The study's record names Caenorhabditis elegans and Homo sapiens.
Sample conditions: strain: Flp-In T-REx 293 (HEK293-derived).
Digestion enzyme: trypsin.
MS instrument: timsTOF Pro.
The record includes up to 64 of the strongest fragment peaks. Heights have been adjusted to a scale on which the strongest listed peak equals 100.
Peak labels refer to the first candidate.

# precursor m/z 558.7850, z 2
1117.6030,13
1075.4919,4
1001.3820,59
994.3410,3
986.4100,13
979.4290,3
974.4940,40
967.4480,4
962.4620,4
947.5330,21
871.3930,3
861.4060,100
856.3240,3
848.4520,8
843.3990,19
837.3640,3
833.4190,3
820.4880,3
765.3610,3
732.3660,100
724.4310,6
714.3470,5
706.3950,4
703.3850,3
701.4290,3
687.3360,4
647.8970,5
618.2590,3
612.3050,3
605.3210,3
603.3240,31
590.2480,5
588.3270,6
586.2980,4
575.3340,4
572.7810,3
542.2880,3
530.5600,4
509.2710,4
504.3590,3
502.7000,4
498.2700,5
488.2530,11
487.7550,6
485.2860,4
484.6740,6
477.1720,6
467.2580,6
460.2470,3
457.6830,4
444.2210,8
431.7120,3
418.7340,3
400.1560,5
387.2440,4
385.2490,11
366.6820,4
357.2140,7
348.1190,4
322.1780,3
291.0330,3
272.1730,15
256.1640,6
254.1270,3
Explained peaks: 272.17 = y2, 385.25 = y3, 603.32 = y4, 732.37 = y5, 366.68 = y5²⁺, 861.41 = y6, 974.49 = y7, 487.76 = y7²⁺, 256.16 = b3, 586.30 = y4-NH3, 714.35 = y5-H2O, 843.40 = y6-H2O, 348.12 = internal EW[Dioxidation], 590.25 = internal LEEW[Dioxidation]
Candidate: AALEEW[Dioxidation]LPR (prob. 90%)
Mods: dioxidation on W6; Elemental formula: C50H77N13O16; Error: -5.1 ppm; Backbone bonds with an ion: 6 of 8; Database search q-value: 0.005; Source protein: Endonuclease III-like protein 1 (NTHL1, P78549); Protein's organism: Homo sapiens